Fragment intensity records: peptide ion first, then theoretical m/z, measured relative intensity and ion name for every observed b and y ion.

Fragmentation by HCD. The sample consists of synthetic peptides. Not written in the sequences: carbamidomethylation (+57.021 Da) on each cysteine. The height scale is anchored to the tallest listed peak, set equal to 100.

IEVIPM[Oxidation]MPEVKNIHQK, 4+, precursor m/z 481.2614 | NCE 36
- (147.113,100) [y1]
- (243.134,97) [b2]
- (275.171,36) [y2]
- (342.202,96) [b3]
- (384.230,11) [y6^2]
- (412.230,43) [y3]
- (455.286,62) [b4]
- (489.920,11) [y12^3]
- (546.812,80) [y9^2]
- (552.339,32) [b5]
- (612.332,12) [y10^2]
- (639.357,49) [y5]
- (734.376,33) [y12^2]
- (767.452,33) [y6]
- (866.521,30) [y7]
- (995.563,12) [y8]
- (1092.616,30) [y9]
- (1223.656,11) [y10]

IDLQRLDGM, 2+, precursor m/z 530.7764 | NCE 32
- (150.058,19) [y1]
- (207.080,13) [y2]
- (229.118,32) [b2]
- (313.685,2) [b5^2]
- (322.107,1) [y3]
- (342.202,2) [b3]
- (416.721,3) [y7^2]
- (591.292,20) [y5]
- (626.362,24) [b5]
- (719.350,39) [y6]
- (739.446,3) [b6]
- (832.435,81) [y7]
- (854.473,16) [b7]
- (911.495,8) [b8]
- (947.461,100) [y8]

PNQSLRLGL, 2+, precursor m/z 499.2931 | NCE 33
- (132.102,6) [y1]
- (189.123,6) [y2]
- (212.103,44) [b2]
- (302.207,3) [y3]
- (340.162,9) [b3]
- (348.693,6) [b6^2]
- (405.235,2) [b7^2]
- (427.194,2) [b4]
- (433.746,8) [b8^2]
- (458.309,18) [y4]
- (571.393,23) [y5]
- (658.425,62) [y6]
- (696.379,3) [b6]
- (786.483,70) [y7]
- (866.484,11) [b8]
- (900.526,100) [y8]